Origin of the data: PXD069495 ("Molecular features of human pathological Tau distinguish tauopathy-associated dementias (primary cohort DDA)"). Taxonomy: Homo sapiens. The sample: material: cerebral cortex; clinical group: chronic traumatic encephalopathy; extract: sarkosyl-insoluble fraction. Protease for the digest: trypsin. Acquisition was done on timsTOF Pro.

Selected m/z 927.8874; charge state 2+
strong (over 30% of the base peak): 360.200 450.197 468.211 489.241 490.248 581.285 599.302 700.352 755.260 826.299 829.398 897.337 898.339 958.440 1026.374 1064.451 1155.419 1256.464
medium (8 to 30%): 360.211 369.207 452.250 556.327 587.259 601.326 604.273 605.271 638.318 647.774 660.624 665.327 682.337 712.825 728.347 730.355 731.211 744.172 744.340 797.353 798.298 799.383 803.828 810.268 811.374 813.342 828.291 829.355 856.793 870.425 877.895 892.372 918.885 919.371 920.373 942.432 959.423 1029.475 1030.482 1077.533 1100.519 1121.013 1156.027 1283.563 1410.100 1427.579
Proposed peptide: ETPTGLTEEAAC(+47.98)DEGQR (very likely, 90%)
Mods: trioxidation on C12; Monoisotopic mass: 1853.7585 Da; Error: +0.9 ppm; Intensity explained: 60%; Organism: Homo sapiens; Neutral mass: 1853.760 Da; Order not fixed by the main ion series: E1-L6, G15-R17
Ion assignments: 360.200: y3, 468.211: b5-H2O, 489.241: y4, 581.285: b6-H2O, 599.302: b6, 604.273: y5, 682.337: b7-H2O, 700.352: b7, 755.260: y6, 803.828: y15-H2O²⁺, 811.374: b8-H2O, 826.299: y7, 829.398: b8, 897.337: y8, 898.339: y8 M+1, 918.885: precursor-H2O²⁺, 919.371: precursor-NH3²⁺, 958.440: b9, 1026.374: y9, 1029.475: b10, 1030.482: b10 M+1, 1100.519: b11, 1155.419: y10, 1256.464: y11